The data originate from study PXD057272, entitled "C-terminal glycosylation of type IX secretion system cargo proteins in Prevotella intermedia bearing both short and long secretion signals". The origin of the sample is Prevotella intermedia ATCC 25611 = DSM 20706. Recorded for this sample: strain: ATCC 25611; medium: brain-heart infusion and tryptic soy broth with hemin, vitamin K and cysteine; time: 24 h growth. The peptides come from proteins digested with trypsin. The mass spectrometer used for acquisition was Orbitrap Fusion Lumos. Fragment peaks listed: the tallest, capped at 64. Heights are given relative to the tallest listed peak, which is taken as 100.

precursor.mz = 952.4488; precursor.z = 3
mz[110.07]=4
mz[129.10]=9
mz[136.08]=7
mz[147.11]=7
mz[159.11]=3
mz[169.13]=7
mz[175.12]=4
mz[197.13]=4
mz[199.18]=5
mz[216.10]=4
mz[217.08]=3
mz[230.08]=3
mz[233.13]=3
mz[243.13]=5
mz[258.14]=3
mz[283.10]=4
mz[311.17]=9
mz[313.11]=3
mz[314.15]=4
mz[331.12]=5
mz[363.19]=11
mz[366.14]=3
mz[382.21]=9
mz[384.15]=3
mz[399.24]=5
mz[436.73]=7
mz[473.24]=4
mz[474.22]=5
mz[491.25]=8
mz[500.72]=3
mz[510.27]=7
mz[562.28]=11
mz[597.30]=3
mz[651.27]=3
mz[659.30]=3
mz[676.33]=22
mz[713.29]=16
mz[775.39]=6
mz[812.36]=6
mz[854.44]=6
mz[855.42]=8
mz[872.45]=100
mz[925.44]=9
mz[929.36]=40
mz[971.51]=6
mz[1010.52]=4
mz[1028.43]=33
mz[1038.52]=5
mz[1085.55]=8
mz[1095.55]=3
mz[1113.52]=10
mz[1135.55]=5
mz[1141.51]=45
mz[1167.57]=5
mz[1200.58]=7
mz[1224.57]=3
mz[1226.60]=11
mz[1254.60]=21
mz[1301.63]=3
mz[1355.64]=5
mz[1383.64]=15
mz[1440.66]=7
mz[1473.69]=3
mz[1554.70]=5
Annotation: y8 = 872.45, b9 = 1141.51, b7 = 929.36, b8 = 1028.43, y6 = 676.33, b10 = 1254.60, b11 = 1383.64, a10 = 1226.60, y3 = 363.19, y5 = 562.28, a9 = 1113.52, internal PVNA = 382.21, y1-H2O = 129.10, internal NVP = 311.17, y8-NH3 = 855.42, y10 = 1085.55, y4 = 491.25, y8++ = 436.73, internal PVNAQ = 510.27, internal VP-CO = 169.13, immonium Y = 136.08, y11 = 1200.58, y1 = 147.11, b12 = 1440.66, y9 = 971.51, y8-H2O = 854.44, y7 = 775.39, a11 = 1355.64, y4-NH3 = 474.22, internal IE = 243.13, b13 = 1554.70, internal NTD = 331.12, internal VP = 197.13, internal NT = 216.10, internal NAQ = 314.15, y4-H2O = 473.24, internal NTD-H2O = 313.11, y2-H2O = 258.14, y12 = 1301.63, b2 = 217.08, internal DN = 230.08, internal PVNAQS = 597.30, b5 = 651.27, y6-NH3 = 659.30
Sequences that fit:
  TDYRDYDVLIEGNTDNVPVNAQSEK	confident
Mods: none; Calculated mass: 2854.3257 Da; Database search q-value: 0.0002; Precursor neutral mass: 2854.325 Da; Termini: one end was not made by the enzyme; Residues whose order the peaks leave open: T1-D2, Y3-D5, Y6-D7, S23-E24